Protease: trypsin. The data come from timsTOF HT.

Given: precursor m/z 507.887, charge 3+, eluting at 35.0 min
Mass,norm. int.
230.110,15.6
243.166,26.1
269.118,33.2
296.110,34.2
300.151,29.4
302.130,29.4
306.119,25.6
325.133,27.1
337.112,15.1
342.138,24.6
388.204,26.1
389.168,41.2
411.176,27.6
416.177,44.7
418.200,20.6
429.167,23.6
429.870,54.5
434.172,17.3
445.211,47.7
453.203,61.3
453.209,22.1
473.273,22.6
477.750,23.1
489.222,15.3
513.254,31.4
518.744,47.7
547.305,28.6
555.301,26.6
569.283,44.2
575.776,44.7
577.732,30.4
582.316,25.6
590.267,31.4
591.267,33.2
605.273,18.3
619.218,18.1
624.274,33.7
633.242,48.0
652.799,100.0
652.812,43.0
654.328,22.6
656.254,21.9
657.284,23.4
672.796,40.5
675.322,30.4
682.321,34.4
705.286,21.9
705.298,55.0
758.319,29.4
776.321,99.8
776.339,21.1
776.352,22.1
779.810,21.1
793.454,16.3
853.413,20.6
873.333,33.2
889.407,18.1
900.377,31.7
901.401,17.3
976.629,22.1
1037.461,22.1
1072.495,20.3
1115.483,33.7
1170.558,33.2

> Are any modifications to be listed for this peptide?
Yep: carbamidomethylation on C1.

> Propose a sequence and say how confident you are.
C[Carbamidomethyl]GPGNFLADHYDR [99%]

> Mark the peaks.
mz,ion
453.209,y3
590.267,y4
705.298,y5
776.339,y6
889.407,y7
445.211,y7 2+
518.744,y8 2+
575.776,y9 2+
652.799,y11 2+
633.242,b6
758.319,y6-H2O
672.796,y12-NH3 2+